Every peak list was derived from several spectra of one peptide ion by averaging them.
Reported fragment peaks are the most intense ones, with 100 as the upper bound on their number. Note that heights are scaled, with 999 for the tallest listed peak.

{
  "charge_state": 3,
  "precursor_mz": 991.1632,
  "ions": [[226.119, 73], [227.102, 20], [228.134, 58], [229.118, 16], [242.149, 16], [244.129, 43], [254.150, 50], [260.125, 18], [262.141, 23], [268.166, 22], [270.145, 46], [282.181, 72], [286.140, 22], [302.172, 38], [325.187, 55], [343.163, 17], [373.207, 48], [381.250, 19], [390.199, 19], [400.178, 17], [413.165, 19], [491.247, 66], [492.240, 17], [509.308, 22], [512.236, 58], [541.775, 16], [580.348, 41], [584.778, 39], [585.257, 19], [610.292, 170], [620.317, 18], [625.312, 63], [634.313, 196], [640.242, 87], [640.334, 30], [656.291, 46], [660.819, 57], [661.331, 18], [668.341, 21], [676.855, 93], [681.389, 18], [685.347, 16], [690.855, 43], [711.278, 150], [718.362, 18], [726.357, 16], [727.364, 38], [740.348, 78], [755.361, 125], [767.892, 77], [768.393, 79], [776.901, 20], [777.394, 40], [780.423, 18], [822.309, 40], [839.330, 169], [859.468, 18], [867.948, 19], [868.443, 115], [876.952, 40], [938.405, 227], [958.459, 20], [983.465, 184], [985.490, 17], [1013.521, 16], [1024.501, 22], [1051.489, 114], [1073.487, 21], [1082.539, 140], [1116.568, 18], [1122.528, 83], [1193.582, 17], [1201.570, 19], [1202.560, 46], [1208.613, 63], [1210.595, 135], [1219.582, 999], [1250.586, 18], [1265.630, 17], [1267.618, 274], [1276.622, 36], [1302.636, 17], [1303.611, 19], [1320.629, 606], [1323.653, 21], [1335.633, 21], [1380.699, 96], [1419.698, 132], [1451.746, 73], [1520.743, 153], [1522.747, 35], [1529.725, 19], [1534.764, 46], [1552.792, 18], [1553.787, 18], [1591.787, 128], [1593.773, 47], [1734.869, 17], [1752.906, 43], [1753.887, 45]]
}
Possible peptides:
  DKPEDAVLDVQGIATVTPAIVQAC[+45.9877]TQDK - 99%
Modified residues: methylthio (MMTS) blocking on C24
Chemical formula: C126H211N33O45S2
Monoisotopic mass: 2970.4678 Da
Explained intensity: 87%
Protein's organism: Escherichia coli
Order not shown by the fragments: D1-K2, P3-D5, D27-K28
Marked peaks: 262.141 y2, 390.199 y3, 491.247 y4, 640.242 y5, 711.278 y6, 839.330 y7, 938.405 y8, 1051.489 y9, 1122.528 y10, 1219.582 y11, 610.292 y11^2, 1320.629 y12, 660.819 y12^2, 1419.698 y13, 1520.743 y14, 1591.787 y15, 244.129 b2, 585.257 b5, 656.291 b6, 755.361 b7, 868.443 b8, 983.465 b9, 492.240 b9^2, 1082.539 b10, 541.775 b10^2, 1210.595 b11, 1267.618 b12, 634.313 b12^2, 1380.699 b13, 690.855 b13^2, 1451.746 b14, 1552.792 b15, 776.901 b15^2, 1752.906 b17, 876.952 b17^2, 822.309 y7-17, 1201.570 y11-18, 1202.560 y11-17, 1302.636 y12-18, 1303.611 y12-17, 226.119 b2-18, 227.102 b2-17, 1193.582 b11-17, 1250.586 b12-17, 625.312 b12-18^2, 1534.764 b15-18, 767.892 b15-18^2, 768.393 b15-17^2, 1734.869 b17-18, 867.948 b17-18^2, 727.364 a7, 985.490 precursor-17^3, 228.134 internal VQ, 229.118 internal LD, 242.149 internal GIA, 270.145 internal TPA, 282.181 internal PAI, 286.140 internal DAV, 302.172 internal TVT, 343.163 internal DVQ, 373.207 internal ATVT, 381.250 internal PAIV, 400.178 internal DVQG, 413.165 internal PEDA, 509.308 internal PAIVQ, 512.236 internal PEDAV, 580.348 internal PAIVQA, 661.331 y12^2+i, 1553.787 b15+i, 1753.887 b17+i

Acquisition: Sample organism: Escherichia coli. The technique used to fragment the peptides was HCD.